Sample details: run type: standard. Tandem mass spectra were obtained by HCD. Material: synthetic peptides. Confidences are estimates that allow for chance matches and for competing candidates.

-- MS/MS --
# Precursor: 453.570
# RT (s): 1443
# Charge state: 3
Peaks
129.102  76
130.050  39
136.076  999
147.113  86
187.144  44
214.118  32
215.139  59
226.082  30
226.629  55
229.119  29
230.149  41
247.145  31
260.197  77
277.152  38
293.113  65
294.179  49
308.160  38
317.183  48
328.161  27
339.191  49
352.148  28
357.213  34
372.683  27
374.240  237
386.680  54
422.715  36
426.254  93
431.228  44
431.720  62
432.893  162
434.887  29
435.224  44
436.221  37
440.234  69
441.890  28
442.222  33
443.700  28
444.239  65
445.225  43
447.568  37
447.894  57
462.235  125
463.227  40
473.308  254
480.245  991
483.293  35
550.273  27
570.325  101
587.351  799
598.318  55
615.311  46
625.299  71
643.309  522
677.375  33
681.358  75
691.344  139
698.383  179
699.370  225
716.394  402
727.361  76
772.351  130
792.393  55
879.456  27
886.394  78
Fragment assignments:
147.113 y1 +K
260.197 y2 +I
374.240 y3 +N
473.308 y4 +V
587.351 y5 +N
294.179 y5^2
716.394 y6 +E
879.456 y7 +Y
440.234 y7^2
230.149 b2 +KT
317.183 b3 +S
480.245 b4 +Y
643.309 b5 +Y
772.351 b6 +E
386.680 b6^2
886.394 b7 +N
443.700 b7^2
129.102 y1-H2O
357.213 y3-NH3
570.325 y5-NH3
698.383 y6-H2O
699.370 y6-NH3
431.228 y7-H2O^2
431.720 y7-NH3^2
462.235 b4-H2O
625.299 b5-H2O
615.311 a5
447.568 p-H2O^3
447.894 p-NH3^3
214.118 internal NV
293.113 internal YE
328.161 internal NVN
352.148 internal TSY
136.076 imm Y
Best match: KTSYYENVNIK
Estimated confidence: 99%
Next best: nothing close
PTMs: none
Formula: C61H95N15O20
Calculated mass: 1357.6878 Da
Share of listed intensity explained: 80%
Measured neutral mass: 1357.688 Da
Order taken from the database: K1-T2